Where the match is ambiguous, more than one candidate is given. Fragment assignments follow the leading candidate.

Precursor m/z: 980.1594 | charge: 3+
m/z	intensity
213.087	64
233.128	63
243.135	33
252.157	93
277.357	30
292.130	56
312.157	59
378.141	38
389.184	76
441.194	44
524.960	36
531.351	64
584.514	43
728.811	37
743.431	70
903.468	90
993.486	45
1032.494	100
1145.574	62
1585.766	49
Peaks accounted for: 1032.494 (y8) | 903.468 (y7) | 743.431 (y6) | 531.351 (y4) | 213.087 (internal PD) | 1145.574 (y9) | 312.157 (internal VPD) | 1585.766 (y13) | 243.135 (b2)
Plausible peptides:
#1 LEGDLTGPSVGVEVPDVELEC[Carbamidomethyl]PDAK[Lactyl]LK	40%
#2 something else	60%

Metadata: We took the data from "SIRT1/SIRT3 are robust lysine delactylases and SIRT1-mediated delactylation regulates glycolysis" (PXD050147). The sample was sourced from Homo sapiens. Proteins were digested with trypsin. Instrument and fragmentation method: Q Exactive HF, HCD.